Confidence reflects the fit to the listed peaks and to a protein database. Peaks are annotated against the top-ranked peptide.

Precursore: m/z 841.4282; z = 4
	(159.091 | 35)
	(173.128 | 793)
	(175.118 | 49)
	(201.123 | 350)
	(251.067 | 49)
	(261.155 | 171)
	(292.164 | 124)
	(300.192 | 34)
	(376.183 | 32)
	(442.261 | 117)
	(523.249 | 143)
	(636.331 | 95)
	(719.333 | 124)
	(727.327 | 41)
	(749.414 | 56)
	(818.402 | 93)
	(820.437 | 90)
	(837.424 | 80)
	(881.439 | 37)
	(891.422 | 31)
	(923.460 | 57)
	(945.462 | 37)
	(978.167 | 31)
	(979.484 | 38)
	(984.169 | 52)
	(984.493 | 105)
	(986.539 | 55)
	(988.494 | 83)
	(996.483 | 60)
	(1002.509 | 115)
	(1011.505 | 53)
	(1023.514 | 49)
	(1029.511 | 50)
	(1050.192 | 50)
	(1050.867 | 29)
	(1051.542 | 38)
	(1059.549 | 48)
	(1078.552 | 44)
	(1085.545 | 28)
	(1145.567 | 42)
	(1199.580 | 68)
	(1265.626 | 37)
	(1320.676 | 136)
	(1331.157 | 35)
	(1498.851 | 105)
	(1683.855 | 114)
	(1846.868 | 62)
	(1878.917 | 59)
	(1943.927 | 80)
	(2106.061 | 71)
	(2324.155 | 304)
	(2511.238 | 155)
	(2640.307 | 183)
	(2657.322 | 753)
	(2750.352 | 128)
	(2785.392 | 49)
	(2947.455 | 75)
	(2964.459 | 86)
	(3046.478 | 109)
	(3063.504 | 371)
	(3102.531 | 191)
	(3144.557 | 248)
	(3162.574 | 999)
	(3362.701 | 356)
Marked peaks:
  173.128 a2
  201.123 b2
  261.155 y2
  292.164 internal YK
  300.192 b3
  376.183 y3
  523.249 y4
  636.331 y5
  749.414 y6
  923.460 y15-NH3(2+)
  996.483 y16(2+)
  1002.509 b17-H2O(2+)
  1011.505 b17(2+)
  1059.549 b18-NH3(2+)
  1145.567 b10
  2640.307 y22-NH3
  2657.322 y22
  2785.392 y23
  3046.478 y25-NH3
  3063.504 y25
  3102.531 b26
  3144.557 y26-H2O
  3162.574 y26
  3362.701 parent
Interpretation: SIVDYKPNLDLLEQQHQLIQEALIFDNK, carrying a calcium ion in place of two protons (+37.947 Da) at an undetermined site - weak

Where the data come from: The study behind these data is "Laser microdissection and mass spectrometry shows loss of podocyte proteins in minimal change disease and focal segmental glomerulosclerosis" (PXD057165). The sample was taken from Homo sapiens. Sample details: material: kidney glomeruli (laser-microdissected, FFPE biopsy); clinical group: membranous nephropathy. The digest was prepared with trypsin. The data come from Q Exactive.